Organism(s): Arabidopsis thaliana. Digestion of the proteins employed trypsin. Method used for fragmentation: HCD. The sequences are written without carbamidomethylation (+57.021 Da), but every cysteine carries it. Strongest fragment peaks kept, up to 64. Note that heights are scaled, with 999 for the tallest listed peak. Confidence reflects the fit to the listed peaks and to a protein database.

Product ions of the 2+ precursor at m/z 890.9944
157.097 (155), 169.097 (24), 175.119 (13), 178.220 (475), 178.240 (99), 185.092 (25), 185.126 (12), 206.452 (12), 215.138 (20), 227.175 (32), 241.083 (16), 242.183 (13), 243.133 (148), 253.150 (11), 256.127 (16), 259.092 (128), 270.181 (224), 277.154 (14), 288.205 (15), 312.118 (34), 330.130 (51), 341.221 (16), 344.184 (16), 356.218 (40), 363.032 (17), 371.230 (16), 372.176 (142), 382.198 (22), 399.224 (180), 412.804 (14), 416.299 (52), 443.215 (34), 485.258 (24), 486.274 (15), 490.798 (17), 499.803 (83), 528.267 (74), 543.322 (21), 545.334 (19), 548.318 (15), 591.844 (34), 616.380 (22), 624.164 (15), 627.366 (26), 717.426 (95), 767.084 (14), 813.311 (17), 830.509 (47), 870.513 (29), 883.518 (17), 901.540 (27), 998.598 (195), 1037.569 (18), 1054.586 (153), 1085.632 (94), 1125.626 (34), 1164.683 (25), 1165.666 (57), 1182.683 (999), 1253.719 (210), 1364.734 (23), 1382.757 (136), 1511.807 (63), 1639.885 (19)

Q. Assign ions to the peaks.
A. 416.299 (y3), 616.380 (y5), 717.426 (y6), 830.509 (y7), 901.540 (y8), 998.598 (y9), 499.803 (y9++), 1085.632 (y10), 543.322 (y10++), 1182.683 (y11), 591.844 (y11++), 1253.719 (y12), 627.366 (y12++), 1382.757 (y13), 1511.807 (y14), 157.097 (b1), 270.181 (b2), 399.224 (b3), 528.267 (b4), 490.798 (y9-H2O++), 1164.683 (y11-H2O), 1165.666 (y11-NH3), 371.230 (a3), 169.097 (internal AP), 185.092 (internal PS), 215.138 (internal LT), 241.083 (internal EE-H2O), 243.133 (internal LE), 256.127 (internal APS), 259.092 (internal EE), 312.118 (internal EEA-H2O), 330.130 (internal EEA), 372.176 (internal LEE), 443.215 (internal LEEA)

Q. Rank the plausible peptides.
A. [Carbamyl]-LLEEAPSPALTAELRK
Confidence: fairly confident, 85%

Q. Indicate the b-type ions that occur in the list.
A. b1, b2, b3 and b4.

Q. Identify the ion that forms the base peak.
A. That's y11 at m/z 1182.683, in other words the last 11 residues (PSPALTAELRK), charge 1+.

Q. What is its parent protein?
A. Biotin carboxylase, chloroplastic (CAC2, O04983), residues 310 to 325; it is shared, with other genes numbering 4.